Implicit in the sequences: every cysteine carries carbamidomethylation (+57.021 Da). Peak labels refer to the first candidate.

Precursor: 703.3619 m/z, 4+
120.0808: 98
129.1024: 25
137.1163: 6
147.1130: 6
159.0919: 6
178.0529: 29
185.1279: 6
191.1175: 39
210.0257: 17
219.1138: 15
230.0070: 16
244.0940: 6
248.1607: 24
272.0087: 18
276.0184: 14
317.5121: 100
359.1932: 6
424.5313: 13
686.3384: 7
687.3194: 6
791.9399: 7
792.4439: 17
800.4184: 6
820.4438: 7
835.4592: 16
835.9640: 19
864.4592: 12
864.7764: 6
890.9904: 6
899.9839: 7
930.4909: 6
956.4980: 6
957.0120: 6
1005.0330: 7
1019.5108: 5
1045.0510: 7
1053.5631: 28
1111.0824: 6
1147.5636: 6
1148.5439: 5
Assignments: 147.1130 (y1 +K), 248.1607 (y2 +T), 791.9399 (y14(2+)), 835.4592 (y15(2+) +S), 956.4980 (y17(2+) +NQ), 1005.0330 (y18(2+) +P), 1053.5631 (y19(2+) +P), 1111.0824 (y20(2+) +N(deam)), 864.7764 (y23(3+) +DQK), 219.1138 (b2 +FA), 129.1024 (y1-18), 359.1932 (y3-18), 890.9904 (y16-17(2+)), 1045.0510 (y19-17(2+)), 687.3194 (b6-18), 191.1175 (a2), 244.0940 (int DQ), 120.0808 (imm. F), 835.9640 (y15(2+)+i)
Shortlist:
- FADQKN(deam)PPNQSSNERPPSLLVIETK, probability 0.75
- FADQ(deam)KNPPNQSSNERPPSLLVIETK, probability 0.10
Localization is not certain.
Protein match: U2 snRNP-associated SURP motif-containing protein (U2SURP, O15042)
Residues: 164-188
Taxon: Homo sapiens
Measured neutral mass: 2809.418 Da

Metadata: The sample is from Homo sapiens. Sample details: material: UPS1 protein standard spike-in; dose: 300 fmol UPS1; method: Q Exactive shotgun LC-MS/MS. The proteins had been digested by trypsin. Fragmentation used: HCD.